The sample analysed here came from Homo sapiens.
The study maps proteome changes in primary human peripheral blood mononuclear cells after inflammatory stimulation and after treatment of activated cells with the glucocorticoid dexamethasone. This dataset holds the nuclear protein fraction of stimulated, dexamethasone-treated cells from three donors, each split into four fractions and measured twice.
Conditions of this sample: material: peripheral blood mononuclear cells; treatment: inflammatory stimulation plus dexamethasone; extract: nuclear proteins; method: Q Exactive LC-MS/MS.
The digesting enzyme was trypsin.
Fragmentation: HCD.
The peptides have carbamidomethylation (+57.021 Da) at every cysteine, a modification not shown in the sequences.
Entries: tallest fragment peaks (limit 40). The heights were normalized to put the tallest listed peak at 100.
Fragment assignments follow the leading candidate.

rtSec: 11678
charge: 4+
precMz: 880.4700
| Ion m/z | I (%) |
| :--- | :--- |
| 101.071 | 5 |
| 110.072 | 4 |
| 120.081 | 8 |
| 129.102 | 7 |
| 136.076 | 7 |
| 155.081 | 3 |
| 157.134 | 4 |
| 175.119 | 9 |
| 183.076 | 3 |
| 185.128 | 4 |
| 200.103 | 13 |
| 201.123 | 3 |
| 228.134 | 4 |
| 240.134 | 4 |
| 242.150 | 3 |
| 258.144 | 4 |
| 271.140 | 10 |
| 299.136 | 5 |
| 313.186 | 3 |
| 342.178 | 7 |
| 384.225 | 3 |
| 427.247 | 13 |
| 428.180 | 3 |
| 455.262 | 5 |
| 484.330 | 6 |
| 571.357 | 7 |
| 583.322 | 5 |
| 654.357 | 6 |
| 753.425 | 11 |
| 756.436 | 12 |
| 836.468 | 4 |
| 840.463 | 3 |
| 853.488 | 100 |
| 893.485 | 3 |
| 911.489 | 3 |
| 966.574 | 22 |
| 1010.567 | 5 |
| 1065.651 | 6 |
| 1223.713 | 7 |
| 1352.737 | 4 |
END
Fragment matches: 175.119 y1 +R, 484.330 y4 +PVL, 571.357 y5 +S, 756.436 y7 +GQ, 853.488 y8 +P, 427.247 y8(2+), 966.574 y9 +L, 1065.651 y10 +V, 1223.713 y12 +GT, 200.103 b2 +AQ, 271.140 b3 +A, 342.178 b4 +A, 455.262 b5 +L, 583.322 b6 +Q, 654.357 b7 +A, 753.425 b8 +V, 840.463 b9 +S, 911.489 b10 +A, 1010.567 b11 +V, 836.468 y8-NH3, 183.076 b2-NH3, 893.485 b10-H2O, 155.081 GP internal, 157.134 AL-CO internal, 185.128 AL internal, 201.123 SL internal, 228.134 VQ internal, 240.134 AVS-H2O internal, 242.150 LQ internal, 258.144 AVS internal, 299.136 PSN internal, 313.186 ALQ internal, 384.225 QAAL internal, 428.180 PSNE internal, 101.071 imm. Q
Best hit: AQAALQAVSAVQSGSLALSGGPSNEGTVLPGQSPVLR via the M+1 peak
Posterior probability: 70%
Competing matches: AQAALQAVSAVQSGSLALSGGPSN[Deamidated]EGTVLPGQSPVLR, 15%; AQAALQAVSAVQ[Deamidated]SGSLALSGGPSNEGTVLPGQSPVLR, 10%
Source protein: Polypyrimidine tract-binding protein 3 (PTBP3, O95758); Protein positions: 147-183; Precursor neutral mass: 3517.851 Da (M+1 peak)